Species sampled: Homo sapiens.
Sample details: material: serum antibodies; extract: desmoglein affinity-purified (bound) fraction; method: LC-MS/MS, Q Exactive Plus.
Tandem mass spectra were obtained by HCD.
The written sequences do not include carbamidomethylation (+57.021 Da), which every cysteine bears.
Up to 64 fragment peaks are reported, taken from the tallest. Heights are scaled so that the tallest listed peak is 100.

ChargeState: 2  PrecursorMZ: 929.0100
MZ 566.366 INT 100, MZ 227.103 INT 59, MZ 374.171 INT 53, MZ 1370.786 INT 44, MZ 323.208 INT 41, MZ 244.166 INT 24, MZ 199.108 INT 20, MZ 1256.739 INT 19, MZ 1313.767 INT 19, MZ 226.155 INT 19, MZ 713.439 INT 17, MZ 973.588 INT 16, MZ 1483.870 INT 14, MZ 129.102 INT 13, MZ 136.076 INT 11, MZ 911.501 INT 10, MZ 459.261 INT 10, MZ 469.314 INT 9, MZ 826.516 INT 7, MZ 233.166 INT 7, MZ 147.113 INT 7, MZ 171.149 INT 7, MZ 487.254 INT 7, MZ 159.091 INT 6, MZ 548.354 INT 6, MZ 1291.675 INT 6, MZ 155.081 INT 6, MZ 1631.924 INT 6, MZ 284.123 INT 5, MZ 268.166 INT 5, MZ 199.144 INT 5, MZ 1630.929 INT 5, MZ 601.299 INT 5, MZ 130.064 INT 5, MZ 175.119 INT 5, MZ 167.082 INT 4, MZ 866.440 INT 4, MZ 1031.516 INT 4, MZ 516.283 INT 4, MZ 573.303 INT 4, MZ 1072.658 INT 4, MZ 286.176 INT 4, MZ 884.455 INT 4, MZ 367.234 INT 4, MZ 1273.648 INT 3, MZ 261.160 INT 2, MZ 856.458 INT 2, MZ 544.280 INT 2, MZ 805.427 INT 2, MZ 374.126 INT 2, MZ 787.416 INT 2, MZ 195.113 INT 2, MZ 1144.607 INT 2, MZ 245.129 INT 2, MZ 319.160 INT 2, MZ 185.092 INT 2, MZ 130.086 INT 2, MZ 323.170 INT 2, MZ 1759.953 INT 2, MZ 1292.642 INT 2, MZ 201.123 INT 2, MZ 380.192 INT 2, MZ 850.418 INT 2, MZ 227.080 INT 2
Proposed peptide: PEFLGGPSVFLFPPKPK, probability 90%
Mods: none
Formula: C93H137N19O21
Precursor mass error: -9.8 ppm
Share of listed intensity explained: 85%
Protein: Immunoglobulin heavy constant gamma 4 (IGHG4, P01861)
Residues: 112-128
Precursor neutral mass: 1856.005 Da
Order not fixed by the main ion series: P1-E2, P7-S8, P14-K15
Annotated peaks: y(5)+ at 566.366; b(2)+ at 227.103; b(3)+ at 374.171; y(13)+ at 1370.786; int PPK at 323.208; y(2)+ at 244.166; a(2)+ at 199.108; y(11)+ at 1256.739; y(12)+ at 1313.767; y(2)-H2O+ at 226.155; y(6)+ at 713.439; y(8)+ at 973.588; y(14)+ at 1483.870; y(1)-H2O+ at 129.102; a(4)+ at 459.261; y(4)+ at 469.314; y(7)+ at 826.516; int FL-CO at 233.166; y(1)+ at 147.113; b(4)+ at 487.254; b(12)+ at 1291.675; int GP at 155.081; y(15)+ M+1 at 1631.924; y(15)+ at 1630.929; b(6)+ at 601.299; int PS-H2O at 167.082; b(9)-H2O+ at 866.440; b(10)+ at 1031.516; a(5)+ at 516.283; a(6)+ at 573.303; y(9)+ at 1072.658; b(9)+ at 884.455; int FL at 261.160; a(9)+ at 856.458; b(5)+ at 544.280; int PP at 195.113; b(11)+ at 1144.607; int FP at 245.129; int PS at 185.092; y(1)-NH3+ at 130.086